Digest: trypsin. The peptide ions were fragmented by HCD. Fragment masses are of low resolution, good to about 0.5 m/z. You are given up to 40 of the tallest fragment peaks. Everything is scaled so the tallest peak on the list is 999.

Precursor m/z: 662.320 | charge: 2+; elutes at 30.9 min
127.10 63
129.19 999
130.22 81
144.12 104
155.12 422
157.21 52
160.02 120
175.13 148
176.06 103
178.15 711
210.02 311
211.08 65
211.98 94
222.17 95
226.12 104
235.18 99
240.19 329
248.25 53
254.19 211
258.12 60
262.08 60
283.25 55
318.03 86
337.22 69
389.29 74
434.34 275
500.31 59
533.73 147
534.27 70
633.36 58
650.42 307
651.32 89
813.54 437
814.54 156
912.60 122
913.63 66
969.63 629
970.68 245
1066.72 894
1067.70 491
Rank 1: EKPGVYTDVC(+57.02)R [near certain, 99%]
PTMs: carbamidomethylation on C10
Formula: C56H90N16O19S
Observed mass: 1322.625 Da
Order taken from the database: E1-K2, T7-D8, V9-C10
Matched peaks: y1 +R = 175.13, y3 +VC(+57.02) = 434.34, y5 +TD = 650.42, y6 +Y = 813.54, y7 +V = 912.60, y8 +G = 969.63, y9 +P = 1066.72, y1-18 = 157.21, y5-17 = 633.36, b3-18 = 337.22, y5+i = 651.32, y6+i = 814.54, y7+i = 913.63, y8+i = 970.68, y9+i = 1067.70